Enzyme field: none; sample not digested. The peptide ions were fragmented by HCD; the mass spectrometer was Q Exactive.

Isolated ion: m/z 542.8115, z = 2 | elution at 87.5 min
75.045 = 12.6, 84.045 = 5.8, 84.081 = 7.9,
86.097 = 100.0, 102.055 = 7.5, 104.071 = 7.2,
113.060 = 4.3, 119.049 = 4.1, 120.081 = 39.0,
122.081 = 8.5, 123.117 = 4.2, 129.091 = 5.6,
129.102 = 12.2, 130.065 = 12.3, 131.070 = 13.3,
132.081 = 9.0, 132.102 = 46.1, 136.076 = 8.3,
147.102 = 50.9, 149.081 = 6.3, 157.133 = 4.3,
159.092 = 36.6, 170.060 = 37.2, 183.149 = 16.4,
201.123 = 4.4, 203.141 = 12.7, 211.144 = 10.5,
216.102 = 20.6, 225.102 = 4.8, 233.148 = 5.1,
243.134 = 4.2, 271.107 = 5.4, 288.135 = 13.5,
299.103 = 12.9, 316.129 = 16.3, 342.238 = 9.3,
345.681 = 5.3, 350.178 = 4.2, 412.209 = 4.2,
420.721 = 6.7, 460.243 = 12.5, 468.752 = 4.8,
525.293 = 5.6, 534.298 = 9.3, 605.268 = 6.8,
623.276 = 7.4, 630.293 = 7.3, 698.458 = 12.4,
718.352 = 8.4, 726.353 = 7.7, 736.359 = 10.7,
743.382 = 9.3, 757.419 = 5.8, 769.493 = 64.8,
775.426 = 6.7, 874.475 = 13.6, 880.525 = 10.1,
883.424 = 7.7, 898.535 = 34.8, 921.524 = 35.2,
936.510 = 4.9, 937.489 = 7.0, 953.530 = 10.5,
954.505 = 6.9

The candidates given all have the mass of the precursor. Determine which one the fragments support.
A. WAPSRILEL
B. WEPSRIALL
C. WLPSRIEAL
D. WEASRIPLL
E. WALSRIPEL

Answer D: WEASRIPLL. Series b and y, matched ions: 3 for A, 6 for B, 4 for C, 9 for D and 3 for E.

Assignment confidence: 99%
Fragment matches: Imm-L/I at 86.097; y7 at 769.493; y1 at 132.102; Imm-W at 159.092; y8 at 898.535; internal IP-CO at 183.149; b2 at 316.129; a2 at 288.135; y6 at 698.458; internal IP at 211.144; y8-H2O at 880.525; precursor-NH3++ at 534.298; b6 at 743.382; y3 at 342.238; b6-NH3 at 726.353; Imm-E at 102.055; b5 at 630.293; b7++ at 420.721; Imm-E-H2O at 84.045; b8-NH3++ at 468.752; b7-NH3++ at 412.209